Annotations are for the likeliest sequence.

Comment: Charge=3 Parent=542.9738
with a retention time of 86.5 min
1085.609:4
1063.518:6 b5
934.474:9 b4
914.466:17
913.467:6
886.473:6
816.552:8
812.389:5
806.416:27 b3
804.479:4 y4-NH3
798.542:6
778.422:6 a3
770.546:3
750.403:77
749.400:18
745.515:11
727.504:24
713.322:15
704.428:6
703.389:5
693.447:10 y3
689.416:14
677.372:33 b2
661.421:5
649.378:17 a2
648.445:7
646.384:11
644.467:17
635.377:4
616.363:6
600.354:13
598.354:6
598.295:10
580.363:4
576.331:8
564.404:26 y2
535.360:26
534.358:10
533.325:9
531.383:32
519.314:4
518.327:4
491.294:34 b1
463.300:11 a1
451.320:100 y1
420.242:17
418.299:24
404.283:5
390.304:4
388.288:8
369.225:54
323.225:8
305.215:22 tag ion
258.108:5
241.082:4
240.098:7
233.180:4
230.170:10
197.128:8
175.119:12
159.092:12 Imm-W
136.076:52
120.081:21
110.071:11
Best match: [TMTpro]-WWEQEIK[TMTpro] [almost certain]
Modified residues: a TMTpro tag on the N-terminus and a TMTpro tag on K7 | Formula: C65[13C]14H117N13[15N]4O19 | Theoretical neutral mass: 1625.9063 Da | Precursor error: -4.1 ppm | Neutral mass: 1625.900 Da | Residues the ladder does not order: none

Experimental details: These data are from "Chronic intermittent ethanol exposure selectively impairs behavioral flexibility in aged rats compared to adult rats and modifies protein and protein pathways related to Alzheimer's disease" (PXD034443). Taxonomy: Rattus norvegicus. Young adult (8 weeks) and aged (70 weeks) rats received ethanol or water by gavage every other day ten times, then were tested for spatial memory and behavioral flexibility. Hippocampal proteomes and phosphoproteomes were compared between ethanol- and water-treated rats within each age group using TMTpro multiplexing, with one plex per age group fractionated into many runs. Sample details: material: hippocampus; time: young adult (8 weeks old at start); tmt mix: ethanol gavage and water gavage rats; fraction: 7. Cleaved with trypsin. Instrument for these spectra: Q Exactive HF.